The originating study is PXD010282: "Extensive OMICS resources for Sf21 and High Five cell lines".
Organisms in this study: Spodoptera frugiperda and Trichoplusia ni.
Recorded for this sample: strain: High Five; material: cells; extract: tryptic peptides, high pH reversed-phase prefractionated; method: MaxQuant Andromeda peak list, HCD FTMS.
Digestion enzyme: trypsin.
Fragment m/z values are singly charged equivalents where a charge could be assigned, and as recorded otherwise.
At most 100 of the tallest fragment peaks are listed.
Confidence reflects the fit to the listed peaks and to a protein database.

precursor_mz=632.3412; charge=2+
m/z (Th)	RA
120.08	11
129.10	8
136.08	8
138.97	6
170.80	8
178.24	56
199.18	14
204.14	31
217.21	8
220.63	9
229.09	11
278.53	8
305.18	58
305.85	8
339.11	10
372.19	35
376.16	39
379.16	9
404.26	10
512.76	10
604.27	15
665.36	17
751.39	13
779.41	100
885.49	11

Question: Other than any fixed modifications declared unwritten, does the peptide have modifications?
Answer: Yes. Present: cyclisation to pyroglutamate on the N-terminus.

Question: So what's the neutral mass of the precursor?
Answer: With 1.00728 as the proton mass, (m/z − 1.00728) × 2 = 1262.668 Da.

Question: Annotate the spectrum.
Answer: 204.14 y2 | 305.18 y3 | 404.26 y4 | 665.36 y6 | 779.41 y7 | 372.19 b3 | 129.10 y1-H2O | 229.09 int. NN | 376.16 int. NNF | 120.08 immonium F

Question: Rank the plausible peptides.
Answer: {"[Gln->pyro-Glu]-QFLINNFVTGK": 0.99}